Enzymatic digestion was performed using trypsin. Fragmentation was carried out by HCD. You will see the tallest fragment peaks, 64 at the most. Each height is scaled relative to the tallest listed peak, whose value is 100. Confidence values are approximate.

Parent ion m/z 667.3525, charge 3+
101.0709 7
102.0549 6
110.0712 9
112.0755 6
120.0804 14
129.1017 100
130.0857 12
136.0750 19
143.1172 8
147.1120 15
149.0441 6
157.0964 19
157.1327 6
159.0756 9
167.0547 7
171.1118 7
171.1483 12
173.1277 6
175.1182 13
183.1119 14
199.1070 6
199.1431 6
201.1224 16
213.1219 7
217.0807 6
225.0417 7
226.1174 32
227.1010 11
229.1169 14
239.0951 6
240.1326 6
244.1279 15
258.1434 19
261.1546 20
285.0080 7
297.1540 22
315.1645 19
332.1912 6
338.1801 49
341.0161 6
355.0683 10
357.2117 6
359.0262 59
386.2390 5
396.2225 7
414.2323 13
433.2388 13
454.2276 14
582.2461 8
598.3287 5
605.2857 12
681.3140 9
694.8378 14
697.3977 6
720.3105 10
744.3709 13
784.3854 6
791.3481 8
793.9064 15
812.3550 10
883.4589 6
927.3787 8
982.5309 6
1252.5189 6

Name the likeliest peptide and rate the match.
GVSAVVVGADRVVAN[Deamidated]GDTANK
Estimated confidence: high, 99%

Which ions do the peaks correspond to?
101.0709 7 ?
102.0549 6 ?
110.0712 9 ?
112.0755 6 ?
120.0804 14 ?
129.1017 100 a2
130.0857 12 y1-NH3
136.0750 19 ?
143.1172 8 int. AV-CO
147.1120 15 y1
149.0441 6 ?
157.0964 19 b2
157.1327 6 ?
159.0756 9 int. SA
167.0547 7 ?
171.1118 7 int. AV
171.1483 12 int. VV-CO
173.1277 6 ?
175.1182 13 ?
183.1119 14 ?
199.1070 6 ?
199.1431 6 int. VV
201.1224 16 ?
213.1219 7 ?
217.0807 6 int. DT
225.0417 7 ?
226.1174 32 b3-H2O
227.1010 11 ?
229.1169 14 ?
239.0951 6 ?
240.1326 6 int. VSA-H2O
244.1279 15 b3
258.1434 19 int. VSA
261.1546 20 y2
285.0080 7 ?
297.1540 22 b4-H2O
315.1645 19 b4
332.1912 6 y3
338.1801 49 ?
341.0161 6 ?
355.0683 10 ?
357.2117 6 int. VSAV
359.0262 59 ?
386.2390 5 a5
396.2225 7 b5-H2O
414.2323 13 b5
433.2388 13 y4
454.2276 14 ?
582.2461 8 ?
598.3287 5 ?
605.2857 12 y6
681.3140 9 ?
694.8378 14 y14++
697.3977 6 ?
720.3105 10 y7
744.3709 13 y15++
784.3854 6 ?
791.3481 8 y8
793.9064 15 y16++
812.3550 10 ?
883.4589 6 ?
927.3787 8 ?
982.5309 6 ?
1252.5189 6 ?